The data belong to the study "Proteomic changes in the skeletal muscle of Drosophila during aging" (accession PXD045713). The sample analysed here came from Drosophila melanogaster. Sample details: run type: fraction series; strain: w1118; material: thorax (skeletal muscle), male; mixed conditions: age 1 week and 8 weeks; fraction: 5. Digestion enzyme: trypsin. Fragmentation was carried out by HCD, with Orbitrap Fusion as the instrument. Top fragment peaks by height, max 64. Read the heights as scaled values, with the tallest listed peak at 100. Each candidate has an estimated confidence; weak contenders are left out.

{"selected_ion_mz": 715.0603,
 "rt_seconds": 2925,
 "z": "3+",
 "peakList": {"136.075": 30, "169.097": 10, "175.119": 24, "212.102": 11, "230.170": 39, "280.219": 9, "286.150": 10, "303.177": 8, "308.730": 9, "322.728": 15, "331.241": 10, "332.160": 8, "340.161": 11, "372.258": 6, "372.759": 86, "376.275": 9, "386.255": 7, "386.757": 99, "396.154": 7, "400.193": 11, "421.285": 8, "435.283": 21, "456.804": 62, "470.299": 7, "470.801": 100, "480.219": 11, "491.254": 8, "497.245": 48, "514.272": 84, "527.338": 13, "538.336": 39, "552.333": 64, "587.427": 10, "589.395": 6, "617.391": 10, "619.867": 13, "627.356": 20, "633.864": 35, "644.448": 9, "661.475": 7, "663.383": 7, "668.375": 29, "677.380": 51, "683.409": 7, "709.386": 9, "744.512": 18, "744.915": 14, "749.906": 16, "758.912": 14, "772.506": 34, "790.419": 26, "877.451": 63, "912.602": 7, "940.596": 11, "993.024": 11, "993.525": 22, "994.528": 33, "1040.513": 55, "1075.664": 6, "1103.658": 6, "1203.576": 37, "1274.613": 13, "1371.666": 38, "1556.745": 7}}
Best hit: [TMT6plex]-K[TMT6plex]GQPAYYSYIPNQR (very high)
Mods: a TMT 6/10/11-plex tag on the N-terminus and a TMT 6/10/11-plex tag on K1; Formula: C93[13C]8H153N23[15N]2O26; Theoretical neutral mass: 2142.1628 Da; Matched intensity: 73%; Bond coverage: 12 of 13; Measured neutral mass: 2142.159 Da; Residues whose order the peaks leave open: P11-N12
Marked peaks:
m/z 175.119: y1
m/z 303.177: y2
m/z 514.272: y4
m/z 627.356: y5
m/z 790.419: y6
m/z 877.451: y7
m/z 1040.513: y8
m/z 1203.576: y9
m/z 1274.613: y10
m/z 1371.666: y11
m/z 1556.745: y13
m/z 587.427: b1
m/z 644.448: b2
m/z 322.728: b2^2
m/z 772.506: b3
m/z 386.757: b3^2
m/z 435.283: b4^2
m/z 940.596: b5
m/z 470.801: b5^2
m/z 1103.658: b6
m/z 552.333: b6^2
m/z 633.864: b7^2
m/z 677.380: b8^2
m/z 758.912: b9^2
m/z 286.150: y2-NH3
m/z 400.193: y3-NH3
m/z 497.245: y4-NH3
m/z 668.375: b8-H2O^2
m/z 749.906: b9-H2O^2
m/z 744.512: a3
m/z 912.602: a5
m/z 1075.664: a6
m/z 709.386: prec-NH3^3
m/z 169.097: int PA
m/z 212.102: int PN
m/z 332.160: int PAY
m/z 340.161: int PNQ
m/z 136.075: immonium Y
m/z 230.170: cleaved tag